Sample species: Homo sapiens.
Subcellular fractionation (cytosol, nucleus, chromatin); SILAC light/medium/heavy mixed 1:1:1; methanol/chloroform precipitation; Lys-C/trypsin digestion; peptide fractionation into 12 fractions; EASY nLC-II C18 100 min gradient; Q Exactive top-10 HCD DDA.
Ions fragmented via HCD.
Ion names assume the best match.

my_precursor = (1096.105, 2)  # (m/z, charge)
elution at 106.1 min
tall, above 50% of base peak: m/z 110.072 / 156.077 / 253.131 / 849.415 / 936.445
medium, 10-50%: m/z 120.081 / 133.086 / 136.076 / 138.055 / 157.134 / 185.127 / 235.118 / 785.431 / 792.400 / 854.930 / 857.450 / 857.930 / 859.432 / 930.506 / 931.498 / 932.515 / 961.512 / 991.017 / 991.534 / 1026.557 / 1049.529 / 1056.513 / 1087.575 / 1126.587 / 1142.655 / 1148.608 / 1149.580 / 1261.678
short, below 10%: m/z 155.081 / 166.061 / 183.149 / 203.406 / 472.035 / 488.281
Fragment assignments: 156.077 y1 +H, 253.131 y2 +P, 792.400 y7, 849.415 y8 +G, 936.445 y9 +S, 1049.529 y10 +I, 1148.608 y11 +V, 1261.678 y12 +L, 991.017 y18++, 930.506 b8, 1142.655 b10 +LV, 235.118 y2-H2O, 785.431 b7-NH3, 1026.557 b9-NH3, 961.512 b18-NH3++, 183.149 a2, 1087.575 parent-NH3++, 155.081 GP internal, 110.072 H immonium
Shortlist: {"LPHNNLLQLVISGPVQQSPH": "90%"}
Mods: none
Molecular formula: C98H159N29O28
Bond coverage: 9 of 19
Measured neutral mass: 2190.195 Da
Residues whose order the peaks leave open: L1-P2, H3-Q8, P14-S18